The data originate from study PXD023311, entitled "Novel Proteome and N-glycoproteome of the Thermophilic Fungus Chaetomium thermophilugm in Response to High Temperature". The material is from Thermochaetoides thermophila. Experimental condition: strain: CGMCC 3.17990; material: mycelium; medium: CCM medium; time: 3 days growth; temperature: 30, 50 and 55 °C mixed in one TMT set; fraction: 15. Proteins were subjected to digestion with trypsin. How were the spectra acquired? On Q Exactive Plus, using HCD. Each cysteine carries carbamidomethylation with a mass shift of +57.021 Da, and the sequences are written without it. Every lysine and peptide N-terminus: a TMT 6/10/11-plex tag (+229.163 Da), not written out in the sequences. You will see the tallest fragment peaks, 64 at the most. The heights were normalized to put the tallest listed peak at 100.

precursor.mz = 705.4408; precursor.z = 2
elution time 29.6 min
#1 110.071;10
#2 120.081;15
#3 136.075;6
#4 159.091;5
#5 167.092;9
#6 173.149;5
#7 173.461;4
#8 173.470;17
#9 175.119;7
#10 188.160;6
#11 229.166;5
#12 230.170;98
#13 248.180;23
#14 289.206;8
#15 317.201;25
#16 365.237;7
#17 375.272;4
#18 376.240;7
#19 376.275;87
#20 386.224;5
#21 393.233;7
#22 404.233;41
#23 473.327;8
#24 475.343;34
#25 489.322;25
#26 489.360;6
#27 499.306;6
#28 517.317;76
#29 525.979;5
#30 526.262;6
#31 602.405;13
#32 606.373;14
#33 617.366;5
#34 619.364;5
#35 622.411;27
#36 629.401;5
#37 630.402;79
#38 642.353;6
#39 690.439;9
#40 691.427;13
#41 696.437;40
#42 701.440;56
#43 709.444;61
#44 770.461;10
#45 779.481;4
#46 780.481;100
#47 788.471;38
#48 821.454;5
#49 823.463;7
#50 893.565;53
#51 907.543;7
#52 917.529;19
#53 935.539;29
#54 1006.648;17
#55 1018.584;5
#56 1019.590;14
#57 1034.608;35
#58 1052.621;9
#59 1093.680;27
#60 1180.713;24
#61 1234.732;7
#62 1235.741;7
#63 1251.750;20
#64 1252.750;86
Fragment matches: y5 = 780.481, intact tag = 230.170, y1 = 376.275, b4 = 630.402, b3 = 517.317, y4 = 709.444, b5 = 701.440, y6 = 893.565, b2 = 404.233, prec-H2O 2+ = 696.437, b6 = 788.471, b8 = 1034.608, y2 = 475.343, b7 = 935.539, y3 = 622.411, y8 = 1093.680, b1 = 317.201, a3 = 489.322, b7-H2O = 917.529, y7 = 1006.648, immonium F = 120.081, y4-H2O = 691.427, a4 = 602.405, b6-H2O = 770.461, a1 = 289.206, a2 = 376.240, a7 = 907.543, b3-H2O = 499.306, b2-H2O = 386.224
Top hit: SSLIASFVK
Posterior probability: 0.99
Competing matches: n/a
Theoretical neutral mass: 1408.8695 Da | Error: -1.8 ppm | Intensity explained: 74% | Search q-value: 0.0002 | Taxon: Chaetomium thermophilum | Neutral mass: 1408.867 Da | Residues the ladder does not order: none